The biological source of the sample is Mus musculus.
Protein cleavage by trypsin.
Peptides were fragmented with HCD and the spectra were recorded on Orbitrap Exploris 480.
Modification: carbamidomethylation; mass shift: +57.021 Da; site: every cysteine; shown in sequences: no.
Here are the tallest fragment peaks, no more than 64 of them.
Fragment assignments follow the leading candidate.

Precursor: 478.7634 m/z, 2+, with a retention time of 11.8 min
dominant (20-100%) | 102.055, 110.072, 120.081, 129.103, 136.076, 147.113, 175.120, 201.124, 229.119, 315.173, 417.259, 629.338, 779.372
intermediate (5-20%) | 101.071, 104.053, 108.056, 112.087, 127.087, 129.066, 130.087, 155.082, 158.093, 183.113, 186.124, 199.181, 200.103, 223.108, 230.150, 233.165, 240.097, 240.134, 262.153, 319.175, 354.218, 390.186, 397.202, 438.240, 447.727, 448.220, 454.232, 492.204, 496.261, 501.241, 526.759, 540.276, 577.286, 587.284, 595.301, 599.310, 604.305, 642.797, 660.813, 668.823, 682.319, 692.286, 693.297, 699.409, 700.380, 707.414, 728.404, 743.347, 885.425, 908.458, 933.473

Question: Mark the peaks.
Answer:
* 147.113 = y1
* 417.259 = y3
* 629.338 = y5
* 315.173 = y5 2+
* 728.404 = y6
* 229.119 = b2
* 129.103 = y1-H2O
* 130.087 = y1-NH3
* 201.124 = a2
* 112.087 = R-NH3 immonium

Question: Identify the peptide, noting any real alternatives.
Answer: DLVPDNRK [0.95]
Likely co-fragmented peptide: VEQATKPSFESGR/3 at m/z 479.25, with y1 175.120, y3 319.175, y4 448.220, y6 682.319, y7 779.372